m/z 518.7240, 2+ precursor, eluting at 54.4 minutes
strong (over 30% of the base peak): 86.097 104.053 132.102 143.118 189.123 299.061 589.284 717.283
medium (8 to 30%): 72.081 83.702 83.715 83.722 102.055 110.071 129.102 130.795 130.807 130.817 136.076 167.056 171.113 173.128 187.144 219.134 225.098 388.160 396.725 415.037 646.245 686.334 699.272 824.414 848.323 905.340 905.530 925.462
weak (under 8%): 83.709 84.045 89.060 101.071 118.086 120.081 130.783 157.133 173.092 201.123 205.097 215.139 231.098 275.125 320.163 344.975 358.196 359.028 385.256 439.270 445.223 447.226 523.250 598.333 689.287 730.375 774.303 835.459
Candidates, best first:
- SHYEEAMGL | very high
PTMs: none; Elemental formula: C44H65N11O16S; Theoretical neutral mass: 1035.4331 Da; Error: +0.3 ppm; Source protein: NFATC2-interacting protein (NFATC2IP, Q8NCF5); Residues: 376-384; Observed mass: 1035.433 Da; Stretches of unproven order: S1-H2
Ion assignments: 84.045 (E-H2O immonium); 86.097 (L/I immonium); 102.055 (E immonium); 104.053 (M immonium); 110.071 (H immonium); 132.102 (y1); 136.076 (Y immonium); 171.113 (y2-H2O); 189.123 (y2); 225.098 (b2); 320.163 (y3); 388.160 (b3); 646.245 (b5); 689.287 (a6); 699.272 (b6-H2O); 717.283 (b6); 848.323 (b7); 905.340 (b8)

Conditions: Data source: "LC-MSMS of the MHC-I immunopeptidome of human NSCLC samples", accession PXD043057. The sample was prepared from Homo sapiens. Recorded for this sample: material: lung tumor tissue; clinical group: non-small cell lung carcinoma; extract: MHC class I immunoprecipitation (W6/32), eluted peptides. No protease was used to prepare these peptides. Spectra were acquired on orbitrap.